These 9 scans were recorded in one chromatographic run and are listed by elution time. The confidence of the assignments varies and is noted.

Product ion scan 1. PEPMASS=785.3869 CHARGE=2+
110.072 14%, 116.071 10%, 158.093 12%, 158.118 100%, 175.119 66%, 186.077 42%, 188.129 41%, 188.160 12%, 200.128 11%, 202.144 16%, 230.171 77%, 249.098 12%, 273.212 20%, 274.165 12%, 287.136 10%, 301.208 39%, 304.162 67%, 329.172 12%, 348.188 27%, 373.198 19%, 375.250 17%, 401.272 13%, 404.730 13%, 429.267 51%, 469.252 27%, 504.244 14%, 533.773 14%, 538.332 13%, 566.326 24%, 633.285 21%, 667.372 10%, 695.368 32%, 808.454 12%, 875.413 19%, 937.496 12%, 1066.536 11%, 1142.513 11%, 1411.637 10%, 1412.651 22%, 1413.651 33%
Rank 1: [+229.1629]-AQHELEEAEER
Probability: 90%
PTMs: a TMT 6/10/11-plex tag on the N-terminus; Precursor error: -2.6 ppm; Explained intensity: 59%; Backbone bonds with an ion: 9 of 10; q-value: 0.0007; Organism: Mus musculus; Precursor neutral mass: 1568.759 Da
Annotation: 110.07 (Imm-H); 158.09 (y1-NH3); 175.12 (y1); 230.17 (intact tag); 273.21 (a1); 287.14 (y2-NH3); 301.21 (b1); 304.16 (y2); 401.27 (a2); 404.73 (b5^2); 429.27 (b2); 469.25 (b6^2); 504.24 (y4); 533.77 (b7^2); 538.33 (a3); 566.33 (b3); 633.29 (y5); 667.37 (a4); 695.37 (b4); 808.45 (b5); 875.41 (y7); 937.50 (b6); 1066.54 (b7)

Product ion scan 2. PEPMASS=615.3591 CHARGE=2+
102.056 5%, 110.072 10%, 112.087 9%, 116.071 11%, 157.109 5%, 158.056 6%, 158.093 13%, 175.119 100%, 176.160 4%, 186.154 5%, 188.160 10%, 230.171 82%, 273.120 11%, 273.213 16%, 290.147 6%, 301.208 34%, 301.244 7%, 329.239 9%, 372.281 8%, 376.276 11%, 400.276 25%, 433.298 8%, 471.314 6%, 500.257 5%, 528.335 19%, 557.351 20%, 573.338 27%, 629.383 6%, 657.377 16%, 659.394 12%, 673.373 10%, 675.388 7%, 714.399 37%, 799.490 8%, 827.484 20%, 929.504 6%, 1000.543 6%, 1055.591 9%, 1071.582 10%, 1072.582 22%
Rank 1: [+229.1629]-AVQEGLIDR
Probability: 99%
PTMs: a TMT 6/10/11-plex tag on the N-terminus; Precursor error: +4.7 ppm; Explained intensity: 72%; Backbone bonds with an ion: 8 of 8; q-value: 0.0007; Organism: Mus musculus; Precursor neutral mass: 1228.704 Da
Annotation: 102.06 (Imm-E); 112.09 (Imm-R-NH3); 157.11 (y1-H2O); 158.09 (y1-NH3); 175.12 (y1); 230.17 (intact tag); 273.12 (y2-NH3); 273.21 (a1); 290.15 (y2); 301.21 (b1); 372.28 (a2); 400.28 (b2); 528.34 (b3); 573.34 (y5); 629.38 (a4); 657.38 (b4); 714.40 (b5); 799.49 (a6); 827.48 (b6); 929.50 (y8); 1055.59 (b8)

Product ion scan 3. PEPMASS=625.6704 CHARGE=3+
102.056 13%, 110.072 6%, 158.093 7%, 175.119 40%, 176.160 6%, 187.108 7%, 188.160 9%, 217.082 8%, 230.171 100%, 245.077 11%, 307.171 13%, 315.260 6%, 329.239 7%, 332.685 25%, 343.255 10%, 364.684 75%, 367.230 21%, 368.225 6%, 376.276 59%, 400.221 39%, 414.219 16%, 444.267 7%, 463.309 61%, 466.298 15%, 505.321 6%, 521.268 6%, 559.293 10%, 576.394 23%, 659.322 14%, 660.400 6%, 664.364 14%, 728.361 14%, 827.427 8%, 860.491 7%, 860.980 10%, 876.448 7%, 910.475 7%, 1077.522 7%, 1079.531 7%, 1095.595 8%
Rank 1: [+229.1629]-HVM[+15.9949]DVVDEELSK[+229.1629]
Probability: 99%
PTMs: a TMT 6/10/11-plex tag on the N-terminus, oxidation on M3 and a TMT 6/10/11-plex tag on K12; Precursor error: +1.7 ppm; Explained intensity: 64%; Backbone bonds with an ion: 9 of 11; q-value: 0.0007; Organism: Mus musculus; Precursor neutral mass: 1873.989 Da
Annotation: 102.06 (Imm-E); 110.07 (Imm-H); 217.08 (int DE-CO); 230.17 (intact tag); 245.08 (int DE); 307.17 (b3^2); 364.68 (b4^2); 367.23 (b1); 376.28 (y1); 414.22 (b5^2); 463.31 (y2); 466.30 (b2); 521.27 (b7^2); 576.39 (y3); 664.36 (b4-CH4SO); 728.36 (b4); 827.43 (b5)

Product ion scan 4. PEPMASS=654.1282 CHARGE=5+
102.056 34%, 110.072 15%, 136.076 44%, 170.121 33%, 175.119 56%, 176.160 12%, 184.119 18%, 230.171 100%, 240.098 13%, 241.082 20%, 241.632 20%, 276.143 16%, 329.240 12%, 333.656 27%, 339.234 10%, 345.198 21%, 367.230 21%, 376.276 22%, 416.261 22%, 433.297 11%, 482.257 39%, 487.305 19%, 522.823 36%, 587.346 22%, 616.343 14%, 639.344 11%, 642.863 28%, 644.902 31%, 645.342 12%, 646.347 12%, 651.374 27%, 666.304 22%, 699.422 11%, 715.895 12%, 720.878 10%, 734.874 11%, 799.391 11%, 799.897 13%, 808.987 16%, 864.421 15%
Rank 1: [+229.1629]-HDC[+57.0215]DLLREQYEEEM[+15.9949]EAK[+229.1629]AELQR
Probability: 90%
PTMs: a TMT 6/10/11-plex tag on the N-terminus, carbamidomethylation on C3, oxidation on M14 and a TMT 6/10/11-plex tag on K17; Precursor error: +9.1 ppm; Explained intensity: 52%; Backbone bonds with an ion: 8 of 21; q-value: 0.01; Organism: Mus musculus; Precursor neutral mass: 3265.605 Da
Annotation: 102.06 (Imm-E); 110.07 (Imm-H); 136.08 (Imm-Y); 175.12 (y1); 184.12 (b1^2); 230.17 (intact tag); 241.63 (b2^2); 339.23 (a1); 367.23 (b1); 416.26 (y3); 482.26 (b2); 487.31 (y6^2); 522.82 (y7^2); 587.35 (y8^2); 616.34 (y5)

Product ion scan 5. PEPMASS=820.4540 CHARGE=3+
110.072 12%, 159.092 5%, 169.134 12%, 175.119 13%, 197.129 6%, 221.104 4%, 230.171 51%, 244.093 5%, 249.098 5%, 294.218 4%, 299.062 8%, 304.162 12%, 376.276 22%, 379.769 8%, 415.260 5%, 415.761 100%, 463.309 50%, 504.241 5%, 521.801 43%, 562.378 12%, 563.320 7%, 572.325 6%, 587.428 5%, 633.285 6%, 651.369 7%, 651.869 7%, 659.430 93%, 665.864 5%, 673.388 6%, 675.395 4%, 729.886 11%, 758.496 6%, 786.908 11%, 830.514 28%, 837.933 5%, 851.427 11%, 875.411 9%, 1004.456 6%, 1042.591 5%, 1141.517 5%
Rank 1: [+229.1629]-K[+229.1629]QDPDTWENEVPVSK[+229.1629]
Probability: 99%
PTMs: a TMT 6/10/11-plex tag on the N-terminus, a TMT 6/10/11-plex tag on K1 and a TMT 6/10/11-plex tag on K15; Precursor error: +3.6 ppm; Explained intensity: 79%; Backbone bonds with an ion: 11 of 14; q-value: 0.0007; Organism: Mus musculus; Precursor neutral mass: 2458.340 Da
Annotation: 159.09 (Imm-W); 169.13 (int VP-CO); 197.13 (int VP); 230.17 (intact tag); 244.09 (int QD); 294.22 (b1^2); 376.28 (y1); 415.76 (b3^2); 463.31 (y2); 521.80 (b5^2); 562.38 (y3); 563.32 (b6-H2O^2); 572.33 (b6^2); 587.43 (b1); 659.43 (y4); 729.89 (b8^2); 758.50 (y5); 786.91 (b9^2); 830.51 (b3); 851.43 (b10^2); 1042.59 (b5)

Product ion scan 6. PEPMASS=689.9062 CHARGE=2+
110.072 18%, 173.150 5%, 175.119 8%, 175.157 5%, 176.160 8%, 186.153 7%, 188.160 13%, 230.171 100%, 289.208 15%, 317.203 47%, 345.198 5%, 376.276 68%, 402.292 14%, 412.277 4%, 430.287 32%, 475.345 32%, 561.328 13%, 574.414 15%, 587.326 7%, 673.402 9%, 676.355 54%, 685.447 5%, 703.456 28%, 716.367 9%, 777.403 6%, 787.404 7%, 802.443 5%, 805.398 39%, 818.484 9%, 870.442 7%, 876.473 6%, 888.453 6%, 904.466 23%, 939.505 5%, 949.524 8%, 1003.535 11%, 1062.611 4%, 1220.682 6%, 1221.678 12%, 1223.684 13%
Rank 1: [+229.1629]-SLMDEVVK[+229.1629]
Probability: 99%
PTMs: a TMT 6/10/11-plex tag on the N-terminus and a TMT 6/10/11-plex tag on K8; Precursor error: +2.5 ppm; Explained intensity: 78%; Backbone bonds with an ion: 7 of 7; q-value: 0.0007; Organism: Mus musculus; Precursor neutral mass: 1377.798 Da
Annotation: 230.17 (intact tag); 289.21 (a1); 317.20 (b1); 376.28 (y1); 402.29 (a2); 412.28 (b2-H2O); 430.29 (b2); 475.35 (y2); 561.33 (b3); 574.41 (y3); 676.36 (b4); 685.45 (y4-H2O); 703.46 (y4); 777.40 (a5); 805.40 (b5); 818.48 (y5); 876.47 (a6); 904.47 (b6); 949.52 (y6); 1003.54 (b7); 1062.61 (y7)

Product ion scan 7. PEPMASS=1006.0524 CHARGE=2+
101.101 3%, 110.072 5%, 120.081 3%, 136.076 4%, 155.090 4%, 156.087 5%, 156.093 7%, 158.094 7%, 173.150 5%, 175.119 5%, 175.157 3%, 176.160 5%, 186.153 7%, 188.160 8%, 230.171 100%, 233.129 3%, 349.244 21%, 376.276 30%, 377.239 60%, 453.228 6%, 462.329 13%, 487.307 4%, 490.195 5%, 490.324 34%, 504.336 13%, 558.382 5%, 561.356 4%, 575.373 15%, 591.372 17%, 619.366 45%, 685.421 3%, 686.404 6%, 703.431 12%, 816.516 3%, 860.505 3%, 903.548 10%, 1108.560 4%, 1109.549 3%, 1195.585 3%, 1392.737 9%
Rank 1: [+229.1629]-FLEPYNDSIQAQK[+229.1629]
Probability: 99%
PTMs: a TMT 6/10/11-plex tag on the N-terminus and a TMT 6/10/11-plex tag on K13; Precursor error: +3.7 ppm; Explained intensity: 83%; Backbone bonds with an ion: 9 of 12; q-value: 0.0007; Organism: Mus musculus; Precursor neutral mass: 2010.090 Da
Annotation: 120.08 (Imm-F); 136.08 (Imm-Y); 230.17 (intact tag); 349.24 (a1); 376.28 (y1); 377.24 (b1); 462.33 (a2); 487.31 (y2-NH3); 490.20 (int PYND); 490.32 (b2); 504.34 (y2); 575.37 (y3); 591.37 (a3); 619.37 (b3); 685.42 (y4-H2O); 686.40 (y4-NH3); 703.43 (y4); 816.52 (y5); 903.55 (y6); 1108.56 (b7); 1195.59 (b8); 1392.74 (y10)

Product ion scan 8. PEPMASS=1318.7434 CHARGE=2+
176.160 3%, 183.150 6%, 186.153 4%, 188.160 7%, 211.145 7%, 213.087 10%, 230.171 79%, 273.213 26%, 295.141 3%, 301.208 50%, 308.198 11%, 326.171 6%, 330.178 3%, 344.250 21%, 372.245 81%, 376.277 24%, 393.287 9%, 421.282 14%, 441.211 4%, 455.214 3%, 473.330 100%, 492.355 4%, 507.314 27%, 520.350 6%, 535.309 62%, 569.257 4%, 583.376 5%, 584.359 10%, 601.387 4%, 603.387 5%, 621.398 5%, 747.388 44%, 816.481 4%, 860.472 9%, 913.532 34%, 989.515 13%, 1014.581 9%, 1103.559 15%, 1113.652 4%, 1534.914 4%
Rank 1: [+229.1629]-AAYPDLENPPLIVTPSQQPK[+229.1629]
Probability: 99%
PTMs: a TMT 6/10/11-plex tag on the N-terminus and a TMT 6/10/11-plex tag on K20; Precursor error: +3.6 ppm; Explained intensity: 94%; Backbone bonds with an ion: 14 of 19; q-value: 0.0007; Organism: Mus musculus; Precursor neutral mass: 2635.472 Da
Annotation: 183.15 (int PL-CO); 211.15 (int PL); 213.09 (int PD); 230.17 (intact tag); 273.21 (a1); 301.21 (b1); 308.20 (int PPL); 326.17 (int PDL); 344.25 (a2); 372.25 (b2); 376.28 (y1); 421.28 (int PPLI); 441.21 (int PSQQ); 455.21 (int PDLE); 473.33 (y2); 507.31 (a3); 520.35 (int PPLIV); 535.31 (b3); 569.26 (int PDLEN); 583.38 (y3-H2O); 584.36 (y3-NH3); 601.39 (y3); 621.40 (int PPLIVT); 747.39 (b5); 816.48 (y5); 860.47 (b6); 913.53 (y6); 989.52 (b7); 1014.58 (y7); 1103.56 (b8); 1113.65 (y8)

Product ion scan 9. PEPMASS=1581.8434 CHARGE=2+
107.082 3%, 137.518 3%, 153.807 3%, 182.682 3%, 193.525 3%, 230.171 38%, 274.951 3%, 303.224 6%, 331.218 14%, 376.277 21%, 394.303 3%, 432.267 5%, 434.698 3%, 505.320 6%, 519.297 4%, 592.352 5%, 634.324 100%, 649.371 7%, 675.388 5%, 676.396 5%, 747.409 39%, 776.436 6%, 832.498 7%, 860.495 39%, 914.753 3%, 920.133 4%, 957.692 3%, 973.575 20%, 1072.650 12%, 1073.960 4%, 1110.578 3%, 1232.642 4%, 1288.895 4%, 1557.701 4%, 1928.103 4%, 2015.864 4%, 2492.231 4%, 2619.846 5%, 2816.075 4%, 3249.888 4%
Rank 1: [+229.1629]-TTSDLLLVM[+15.9949]SNLYSLNAGSLTMSEK[+229.1629]
Probability: 55%
Next best: [+229.1629]-TTSDLLLVMSNLYSLNAGSLTM[+15.9949]SEK[+229.1629], 30%
The site of the modification is ambiguous.
Organism: Mus musculus; Precursor neutral mass: 3161.672 Da
Annotation (best match): 230.17 (intact tag); 303.22 (a1); 331.22 (b1); 376.28 (y1); 432.27 (b2); 505.32 (y2); 519.30 (b3); 592.35 (y3); 634.32 (b4); 747.41 (b5); 832.50 (a6); 860.50 (b6); 973.58 (b7); 1072.65 (b8)

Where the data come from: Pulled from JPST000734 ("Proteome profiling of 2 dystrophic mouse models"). Sample origin: Mus musculus. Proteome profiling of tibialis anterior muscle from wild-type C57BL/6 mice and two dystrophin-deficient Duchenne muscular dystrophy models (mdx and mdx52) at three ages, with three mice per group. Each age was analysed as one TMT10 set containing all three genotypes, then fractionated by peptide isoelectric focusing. Sample conditions: strain: C57BL/6 background; material: tibialis anterior muscle; health: mixed: healthy and Duchenne muscular dystrophy models; time: 80 weeks of age; multiplexed genotypes: wild type, mdx, mdx52 (3 mice each); fraction: IEF fraction 41. Peptides were generated by digestion with trypsin. Instrument and fragmentation method: Q Exactive, HCD.